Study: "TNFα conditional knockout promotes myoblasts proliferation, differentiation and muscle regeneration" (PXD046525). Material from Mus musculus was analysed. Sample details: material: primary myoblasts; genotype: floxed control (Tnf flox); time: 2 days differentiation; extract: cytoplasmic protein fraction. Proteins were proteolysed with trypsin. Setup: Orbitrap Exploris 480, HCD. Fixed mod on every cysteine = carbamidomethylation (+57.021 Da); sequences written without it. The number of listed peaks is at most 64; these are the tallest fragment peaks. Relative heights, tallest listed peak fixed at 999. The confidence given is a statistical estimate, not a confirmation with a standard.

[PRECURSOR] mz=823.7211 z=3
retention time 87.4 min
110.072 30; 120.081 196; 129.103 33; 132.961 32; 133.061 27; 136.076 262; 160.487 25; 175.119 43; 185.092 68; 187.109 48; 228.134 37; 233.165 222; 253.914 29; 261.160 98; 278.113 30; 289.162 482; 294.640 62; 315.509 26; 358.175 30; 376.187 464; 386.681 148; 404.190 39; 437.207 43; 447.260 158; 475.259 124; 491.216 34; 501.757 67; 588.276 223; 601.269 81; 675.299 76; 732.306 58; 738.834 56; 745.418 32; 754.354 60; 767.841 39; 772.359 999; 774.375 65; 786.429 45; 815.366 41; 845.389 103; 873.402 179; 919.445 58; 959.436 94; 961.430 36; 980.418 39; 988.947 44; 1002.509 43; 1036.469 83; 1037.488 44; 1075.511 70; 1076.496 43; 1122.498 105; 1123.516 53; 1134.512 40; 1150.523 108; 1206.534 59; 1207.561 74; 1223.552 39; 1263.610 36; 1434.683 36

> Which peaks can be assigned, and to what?
y1 = 175.119, y3 = 404.190, y4 = 491.216, y5 = 588.276, y5++ = 294.640, y6 = 675.299, y7 = 772.359, y7++ = 386.681, y8 = 873.402, y8++ = 437.207, y9 = 1036.469, y10 = 1150.523, y11 = 1263.610, b2 = 261.160, b3 = 376.187, b4 = 475.259, b7 = 786.429, b9 = 1075.511, b10 = 1206.534, y7-H2O = 754.354, y17-H2O++ = 988.947, b3-H2O = 358.175, a2 = 233.165, a4 = 447.260, internal PS = 185.092, internal LN = 228.134, internal NY = 278.113, internal PTLCE = 601.269, internal PTLCEM = 732.306, imm. F = 120.081, imm. Y = 136.076

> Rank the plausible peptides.
#1 FIDVPTLCEMLNYTPSPSNDR: 98%

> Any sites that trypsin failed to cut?
Zero missed sites.

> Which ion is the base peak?
The peak at m/z 772.359 is the ion y7, which here means the last 7 residues (PSPSNDR), charge 1+.

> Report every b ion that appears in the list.
b2, b3, b4, b7, b9 and b10.